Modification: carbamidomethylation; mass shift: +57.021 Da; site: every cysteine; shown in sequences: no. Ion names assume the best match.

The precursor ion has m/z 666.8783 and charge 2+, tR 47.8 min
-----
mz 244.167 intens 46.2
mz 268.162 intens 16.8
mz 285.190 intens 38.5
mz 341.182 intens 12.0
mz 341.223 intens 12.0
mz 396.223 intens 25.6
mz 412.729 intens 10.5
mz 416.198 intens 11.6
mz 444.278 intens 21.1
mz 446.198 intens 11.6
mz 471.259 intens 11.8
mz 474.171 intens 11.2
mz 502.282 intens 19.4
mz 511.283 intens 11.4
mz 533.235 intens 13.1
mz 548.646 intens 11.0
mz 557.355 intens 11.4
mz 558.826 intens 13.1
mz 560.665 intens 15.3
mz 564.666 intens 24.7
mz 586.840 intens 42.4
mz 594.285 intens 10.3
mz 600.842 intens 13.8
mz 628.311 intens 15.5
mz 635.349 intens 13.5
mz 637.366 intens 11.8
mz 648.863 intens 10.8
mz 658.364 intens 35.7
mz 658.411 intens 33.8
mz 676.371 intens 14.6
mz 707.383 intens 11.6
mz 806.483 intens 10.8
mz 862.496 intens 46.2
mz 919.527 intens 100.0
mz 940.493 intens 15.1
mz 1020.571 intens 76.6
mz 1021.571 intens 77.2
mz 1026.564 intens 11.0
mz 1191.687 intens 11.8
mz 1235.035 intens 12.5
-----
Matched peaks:
m/z 244.167: y2 +PK
m/z 444.278: y4 +SL
m/z 557.355: y5 +L
m/z 658.411: y6 +T
m/z 862.496: y8 +GF
m/z 919.527: y9 +G
m/z 1020.571: y10 +T
m/z 471.259: b6
m/z 502.282: y10-NH3²⁺
m/z 558.826: y11-NH3²⁺
m/z 586.840: y12-H2O²⁺
m/z 396.223: b5-H2O
m/z 658.364: precursor-NH3²⁺
m/z 1021.571: y10 13C
Best match: AAGLTGGFTLSLPK
Conf.: firm
Error: -2.1 ppm | Backbone bonds with an ion: 7 of 13 | Protein: PiuB-related membrane protein (CCNA_03616, A0A0H3CDU1) | Residues: 305-318 | Organism: Caulobacter vibrioides | Measured neutral mass: 1331.742 Da | Residues whose order the peaks leave open: A1-L4, G7-F8, S11-L12, P13-K14

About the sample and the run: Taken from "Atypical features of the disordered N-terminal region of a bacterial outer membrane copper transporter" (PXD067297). Organism of origin: Caulobacter vibrioides NA1000. Recorded for this sample: strain: NA1000; medium: PYE. Digest: trypsin. The data come from timsTOF Pro.